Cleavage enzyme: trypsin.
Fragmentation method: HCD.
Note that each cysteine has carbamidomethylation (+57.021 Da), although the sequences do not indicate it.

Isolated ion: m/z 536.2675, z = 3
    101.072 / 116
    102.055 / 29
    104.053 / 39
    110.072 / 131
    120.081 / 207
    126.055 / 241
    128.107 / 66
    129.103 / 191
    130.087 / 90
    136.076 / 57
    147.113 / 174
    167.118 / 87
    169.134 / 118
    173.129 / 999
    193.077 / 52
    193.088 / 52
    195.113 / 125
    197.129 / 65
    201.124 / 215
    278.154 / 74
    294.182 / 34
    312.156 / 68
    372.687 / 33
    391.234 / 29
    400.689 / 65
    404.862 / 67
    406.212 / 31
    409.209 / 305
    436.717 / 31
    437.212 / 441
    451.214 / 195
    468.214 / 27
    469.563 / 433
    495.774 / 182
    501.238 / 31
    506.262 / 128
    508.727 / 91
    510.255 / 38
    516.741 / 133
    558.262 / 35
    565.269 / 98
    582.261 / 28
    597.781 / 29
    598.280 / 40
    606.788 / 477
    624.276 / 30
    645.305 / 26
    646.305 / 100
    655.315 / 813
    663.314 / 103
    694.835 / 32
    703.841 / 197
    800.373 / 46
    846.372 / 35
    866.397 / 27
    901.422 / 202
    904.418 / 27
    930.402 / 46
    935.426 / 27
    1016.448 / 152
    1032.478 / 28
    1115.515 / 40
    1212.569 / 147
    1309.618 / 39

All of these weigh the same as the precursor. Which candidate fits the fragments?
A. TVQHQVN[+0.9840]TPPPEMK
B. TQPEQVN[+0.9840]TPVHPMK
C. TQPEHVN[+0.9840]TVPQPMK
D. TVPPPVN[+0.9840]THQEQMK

Answer: D

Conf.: 0.99
Ions assigned: imm(Q) at 101.072, imm(E) at 102.055, imm(M) at 104.053, imm(H) at 110.072, y1-H2O at 129.103, y1-NH3 at 130.087, y1 at 147.113, int PP-CO at 167.118, int VP-CO at 169.134, a2 at 173.129, int PP at 195.113, int VP at 197.129, b2 at 201.124, y2 at 278.154, int VPP at 294.182, int PVN[+0.9840] at 312.156, int VPPP at 391.234, y6²⁺ at 400.689, y3 at 406.212, int PPVN[+0.9840] at 409.209, y11³⁺ at 437.212, y7²⁺ at 451.214, y12³⁺ at 469.563, int PPPVN[+0.9840] at 506.262, y8²⁺ at 508.727, int PPVN[+0.9840]T at 510.255, y9²⁺ at 558.262, y10-H2O²⁺ at 597.781, y10-NH3²⁺ at 598.280, y10²⁺ at 606.788, y5-H2O at 645.305, y11-H2O²⁺ at 646.305, y11²⁺ at 655.315, y5 at 663.314, y12-H2O²⁺ at 694.835, y12²⁺ at 703.841, y6 at 800.373, y7 at 901.422, y8 at 1016.448, y9 at 1115.515, y10 at 1212.569, y11 at 1309.618